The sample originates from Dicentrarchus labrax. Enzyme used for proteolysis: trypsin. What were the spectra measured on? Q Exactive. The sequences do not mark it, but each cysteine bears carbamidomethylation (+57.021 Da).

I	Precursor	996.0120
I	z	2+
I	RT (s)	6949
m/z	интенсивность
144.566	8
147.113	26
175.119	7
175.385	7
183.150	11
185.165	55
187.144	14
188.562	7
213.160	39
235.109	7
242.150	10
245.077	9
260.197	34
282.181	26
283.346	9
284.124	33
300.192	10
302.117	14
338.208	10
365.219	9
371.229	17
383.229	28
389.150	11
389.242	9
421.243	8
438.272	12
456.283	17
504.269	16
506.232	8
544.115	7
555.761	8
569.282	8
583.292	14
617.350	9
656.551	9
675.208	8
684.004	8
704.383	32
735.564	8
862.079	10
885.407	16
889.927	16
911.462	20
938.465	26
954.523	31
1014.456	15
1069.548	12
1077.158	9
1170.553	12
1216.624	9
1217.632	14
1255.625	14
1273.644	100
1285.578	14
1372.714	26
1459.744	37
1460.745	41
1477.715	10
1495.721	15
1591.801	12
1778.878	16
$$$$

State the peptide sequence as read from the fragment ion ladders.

Precursor (2+) at m/z 996.0120: neutral mass 1990.009 Da.

Series: y; read from: C-terminus; start: water plus a proton (19.018):
y1 147.113: +128.095 = K
y2 260.197: +113.084 = L/I
y3 389.242: +129.045 = E
y4 504.269: +115.027 = D
y5 617.350: +113.081 = L/I
y6 704.383: +87.033 = S
y8 954.523: +250.140 = a gap that may be H + L/I (this step gives no order)
y9 1069.548: +115.025 = D
y10 1216.624: +147.076 = F
y11 1273.644: +57.020 = G
y12 1372.714: +99.070 = V
y13 1459.744: +87.030 = S
y 1778.878: +319.134 = a gap that this step does not resolve
From the last y ion up to MH+: 212.14 = a gap that may be L/I + V (this step gives no order)

Start at 1.007 (a proton) and follow the b series from the N-terminus:
b2 213.160: +212.153 = a gap that may be L/I + V (this step gives no order)
b3 300.192: +87.032 = S

Given the precursor mass, the b ion at 300.192 and the y ion at 1459.744 break bonds that are 232.09 apart: a gap that may be M + T (this step gives no order)

Result: <212.153>S<232.09>SVGFD<250.140>SLDELK, incomplete where a mass is shown. Read L as L or I.

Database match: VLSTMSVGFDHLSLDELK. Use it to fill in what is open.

212.153 Da is VL, whose residues add up to 212.152.
232.09 Da is TM, whose residues add up to 232.088.
250.140 Da is HL, whose residues add up to 250.143.
Its calculated mass is 1990.008 Da, and the precursor gives 1990.009.

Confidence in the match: very strong
Ions assigned:
147.113,y1
260.197,y2
389.242,y3
504.269,y4
617.350,y5
704.383,y6
954.523,y8
1069.548,y9
1216.624,y10
1273.644,y11
1372.714,y12
1459.744,y13
1778.878,y16
889.927,y16++
213.160,b2
300.192,b3
371.229,y3-H2O
1255.625,y11-H2O
282.181,b3-H2O
383.229,b4-H2O
185.165,a2
245.077,DE internal
1217.632,y10 13C
1460.745,y13 13C